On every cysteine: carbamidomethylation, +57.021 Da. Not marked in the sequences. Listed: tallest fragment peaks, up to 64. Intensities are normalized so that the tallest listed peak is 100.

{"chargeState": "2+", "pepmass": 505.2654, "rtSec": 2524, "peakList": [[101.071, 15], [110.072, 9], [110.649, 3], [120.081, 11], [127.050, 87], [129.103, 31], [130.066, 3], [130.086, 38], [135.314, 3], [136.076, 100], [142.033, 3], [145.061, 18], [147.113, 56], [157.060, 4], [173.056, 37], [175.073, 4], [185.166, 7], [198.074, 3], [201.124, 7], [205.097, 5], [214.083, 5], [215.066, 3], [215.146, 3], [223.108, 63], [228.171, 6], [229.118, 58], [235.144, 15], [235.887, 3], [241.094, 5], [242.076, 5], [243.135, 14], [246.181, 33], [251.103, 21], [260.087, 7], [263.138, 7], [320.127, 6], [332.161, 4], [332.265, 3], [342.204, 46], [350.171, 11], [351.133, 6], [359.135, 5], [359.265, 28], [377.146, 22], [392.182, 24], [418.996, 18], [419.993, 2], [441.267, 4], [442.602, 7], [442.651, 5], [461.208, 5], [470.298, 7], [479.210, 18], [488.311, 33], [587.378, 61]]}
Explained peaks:
129.10: y1-H2O+
130.09: y1-NH3+
136.08: Imm-Y
145.06: a2+
147.11: y1+
173.06: b2+
201.12: int VE-CO
223.11: int SY-CO
228.17: y2-H2O+
229.12: int VE
235.14: int YV-CO
242.08: b3-H2O+
243.14: int EL
246.18: y2+
251.10: int SY
260.09: b3+
263.14: int YV
332.16: int SYV-H2O
342.20: int VEL
350.17: int SYV
359.27: y3+
392.18: int YVE
470.30: y4-H2O+
488.31: y4+
587.38: y5+
Assignment: GDSYVELVK
P(correct): 99%
Close rivals: n/a
Modified residues: none
Elemental formula: C45H72N10O16
Calculated mass: 1008.5128 Da
Error: +3.4 ppm
Backbone bonds with an ion: 7 of 8
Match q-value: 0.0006
Protein match: Membrane protein insertase YidC (yidC, A0AA87TFL3)
Position in protein: 110-118

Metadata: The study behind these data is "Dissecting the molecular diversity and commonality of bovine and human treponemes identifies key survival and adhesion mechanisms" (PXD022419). Sample conditions: material: cell pellet. Cleaved with trypsin. What were the spectra measured on? Q Exactive.